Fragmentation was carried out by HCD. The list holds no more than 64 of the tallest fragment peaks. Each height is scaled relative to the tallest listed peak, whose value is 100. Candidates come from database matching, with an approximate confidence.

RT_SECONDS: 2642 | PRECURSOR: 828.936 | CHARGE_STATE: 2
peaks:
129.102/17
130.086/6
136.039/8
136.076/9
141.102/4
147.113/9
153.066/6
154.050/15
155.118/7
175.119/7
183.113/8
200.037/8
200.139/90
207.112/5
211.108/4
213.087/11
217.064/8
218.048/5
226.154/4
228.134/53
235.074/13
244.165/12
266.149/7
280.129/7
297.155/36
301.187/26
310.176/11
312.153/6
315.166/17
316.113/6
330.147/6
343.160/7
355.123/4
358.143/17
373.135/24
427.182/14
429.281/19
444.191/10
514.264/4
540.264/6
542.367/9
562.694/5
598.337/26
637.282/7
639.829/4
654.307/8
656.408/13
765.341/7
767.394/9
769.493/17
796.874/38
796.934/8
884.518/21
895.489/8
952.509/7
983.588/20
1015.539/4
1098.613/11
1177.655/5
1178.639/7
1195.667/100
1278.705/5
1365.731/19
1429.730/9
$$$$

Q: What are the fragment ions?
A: 147.113 = y1, 244.165 = y2, 301.187 = y3, 429.281 = y4, 542.367 = y5, 656.408 = y6, 769.493 = y7, 884.518 = y8, 983.588 = y9, 1098.613 = y10, 1195.667 = y11, 598.337 = y11++, 1429.730 = y13, 228.134 = b2, 315.166 = b3, 129.102 = y1-H2O, 130.086 = y1-NH3, 226.154 = y2-H2O, 1177.655 = y11-H2O, 1178.639 = y11-NH3, 1278.705 = y12-CH4SO, 1365.731 = y13-CH4SO, 211.108 = b2-NH3, 297.155 = b3-H2O, 444.191 = b4-H2O, 200.139 = a2, 796.934 = prec-CH4SO++, 213.087 = int(PD), 217.064 = int(SM(ox)-H2O), 235.074 = int(SM(ox)), 312.153 = int(PDV), 343.160 = int(DLN), 427.182 = int(PDVD), 540.264 = int(PDVDL), 654.307 = int(PDVDLN)

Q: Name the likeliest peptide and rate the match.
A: NISM(ox)PDVDLNLKGPK
Chance of being right: 0.99